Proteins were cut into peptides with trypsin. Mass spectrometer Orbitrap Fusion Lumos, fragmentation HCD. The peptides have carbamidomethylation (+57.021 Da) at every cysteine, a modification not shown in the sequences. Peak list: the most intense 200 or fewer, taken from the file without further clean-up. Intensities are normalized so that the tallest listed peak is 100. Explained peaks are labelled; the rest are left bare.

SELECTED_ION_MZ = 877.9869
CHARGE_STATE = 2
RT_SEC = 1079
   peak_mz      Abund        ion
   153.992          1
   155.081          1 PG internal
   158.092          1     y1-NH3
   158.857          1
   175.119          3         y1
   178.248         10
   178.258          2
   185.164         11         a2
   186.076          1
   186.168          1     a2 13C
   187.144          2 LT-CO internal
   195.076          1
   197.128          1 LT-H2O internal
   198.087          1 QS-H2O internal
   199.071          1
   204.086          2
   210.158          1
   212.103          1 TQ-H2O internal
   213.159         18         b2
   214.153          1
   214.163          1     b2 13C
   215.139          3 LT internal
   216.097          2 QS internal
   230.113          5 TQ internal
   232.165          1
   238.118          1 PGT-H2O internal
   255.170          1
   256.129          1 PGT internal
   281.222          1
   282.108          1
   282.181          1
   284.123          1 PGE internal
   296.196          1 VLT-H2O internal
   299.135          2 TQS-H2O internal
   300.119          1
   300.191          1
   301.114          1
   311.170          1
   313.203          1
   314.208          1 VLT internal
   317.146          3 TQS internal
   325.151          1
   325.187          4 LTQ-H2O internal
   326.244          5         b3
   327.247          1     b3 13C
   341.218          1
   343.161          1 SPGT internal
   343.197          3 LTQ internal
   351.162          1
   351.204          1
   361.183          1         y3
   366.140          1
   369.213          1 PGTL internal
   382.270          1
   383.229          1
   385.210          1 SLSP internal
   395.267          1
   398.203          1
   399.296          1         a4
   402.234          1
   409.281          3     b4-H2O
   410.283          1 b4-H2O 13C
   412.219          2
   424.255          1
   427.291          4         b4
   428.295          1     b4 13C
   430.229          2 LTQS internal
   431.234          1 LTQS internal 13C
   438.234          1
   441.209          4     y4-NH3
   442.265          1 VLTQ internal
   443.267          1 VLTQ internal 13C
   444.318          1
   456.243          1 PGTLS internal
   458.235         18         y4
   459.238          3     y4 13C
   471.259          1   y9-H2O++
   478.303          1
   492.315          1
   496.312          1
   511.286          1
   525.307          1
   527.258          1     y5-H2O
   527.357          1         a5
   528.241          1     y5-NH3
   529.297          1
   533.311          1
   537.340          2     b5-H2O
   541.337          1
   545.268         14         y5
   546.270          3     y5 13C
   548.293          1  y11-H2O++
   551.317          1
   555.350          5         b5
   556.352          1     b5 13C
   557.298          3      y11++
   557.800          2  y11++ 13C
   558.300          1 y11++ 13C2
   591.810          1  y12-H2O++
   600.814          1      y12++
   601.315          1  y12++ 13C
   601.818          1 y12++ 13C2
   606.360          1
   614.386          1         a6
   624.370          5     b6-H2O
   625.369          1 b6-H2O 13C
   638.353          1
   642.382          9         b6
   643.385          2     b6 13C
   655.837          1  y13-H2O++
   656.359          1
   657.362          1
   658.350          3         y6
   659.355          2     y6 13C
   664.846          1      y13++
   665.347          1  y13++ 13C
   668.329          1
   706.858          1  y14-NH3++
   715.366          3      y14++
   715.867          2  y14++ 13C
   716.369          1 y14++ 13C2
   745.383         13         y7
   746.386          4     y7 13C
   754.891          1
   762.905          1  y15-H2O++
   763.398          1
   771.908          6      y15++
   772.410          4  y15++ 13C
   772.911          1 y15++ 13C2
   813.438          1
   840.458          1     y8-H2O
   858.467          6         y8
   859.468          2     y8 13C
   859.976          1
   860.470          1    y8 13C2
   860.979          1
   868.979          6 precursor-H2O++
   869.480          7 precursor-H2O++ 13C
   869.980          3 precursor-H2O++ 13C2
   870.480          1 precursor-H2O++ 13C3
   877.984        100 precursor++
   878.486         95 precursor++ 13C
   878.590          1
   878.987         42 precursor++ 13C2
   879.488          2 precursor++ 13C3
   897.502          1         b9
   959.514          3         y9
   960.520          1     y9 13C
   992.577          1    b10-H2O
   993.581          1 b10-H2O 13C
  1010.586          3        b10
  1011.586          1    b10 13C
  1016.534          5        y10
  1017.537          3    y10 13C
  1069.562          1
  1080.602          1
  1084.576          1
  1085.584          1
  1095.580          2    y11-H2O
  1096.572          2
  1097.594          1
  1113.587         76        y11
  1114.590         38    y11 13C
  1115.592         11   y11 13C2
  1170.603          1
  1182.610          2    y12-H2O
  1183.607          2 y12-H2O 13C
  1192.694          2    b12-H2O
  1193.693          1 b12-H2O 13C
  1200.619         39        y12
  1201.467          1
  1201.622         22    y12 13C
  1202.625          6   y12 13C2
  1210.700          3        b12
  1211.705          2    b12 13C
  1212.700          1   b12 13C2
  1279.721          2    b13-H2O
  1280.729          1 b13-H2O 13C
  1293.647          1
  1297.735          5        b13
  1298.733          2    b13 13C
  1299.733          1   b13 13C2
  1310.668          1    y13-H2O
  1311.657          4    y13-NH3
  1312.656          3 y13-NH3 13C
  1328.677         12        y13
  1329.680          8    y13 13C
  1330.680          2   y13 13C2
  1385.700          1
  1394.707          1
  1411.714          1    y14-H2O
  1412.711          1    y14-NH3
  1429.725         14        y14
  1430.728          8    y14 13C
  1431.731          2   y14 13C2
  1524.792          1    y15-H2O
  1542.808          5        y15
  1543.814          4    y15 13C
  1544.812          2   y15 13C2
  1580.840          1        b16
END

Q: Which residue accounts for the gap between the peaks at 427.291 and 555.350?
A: The peaks are 128.059 apart, matching glutamine (Q) with residue mass 128.059.

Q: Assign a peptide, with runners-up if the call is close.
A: IVLTQSPGTLSLSPGER (confident, 99%)

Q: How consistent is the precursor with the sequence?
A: Expected m/z 877.9860; deviation +1.0 ppm.